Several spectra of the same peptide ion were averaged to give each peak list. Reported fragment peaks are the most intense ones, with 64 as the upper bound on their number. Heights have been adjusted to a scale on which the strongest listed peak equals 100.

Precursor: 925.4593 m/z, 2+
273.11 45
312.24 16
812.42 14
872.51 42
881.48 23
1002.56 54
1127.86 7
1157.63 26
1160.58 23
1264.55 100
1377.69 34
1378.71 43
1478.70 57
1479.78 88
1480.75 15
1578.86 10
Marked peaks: 1002.56 (y10), 1264.55 (y12), 1377.69 (y13), 1478.70 (y14), 273.11 (b3), 312.24 (y3-NH3)
Rank 1: GNTVTIDFMSADGIVPGR
Reliability: 90%
Formula: C79H128N22O27S; Theoretical neutral mass: 1848.9040 Da; Share of listed intensity explained: 51%; Backbone bonds with an ion: 5 of 17; Protein match: Lipophilic envelope-spanning tunnel protein B (letB, P76272); Taxon: Escherichia coli; Order taken from the database: G1-T3, D7-F8, M9-R18

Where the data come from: Derived from Escherichia coli. Fragmented using HCD. The fragment scans are low resolution (about ±0.5 m/z).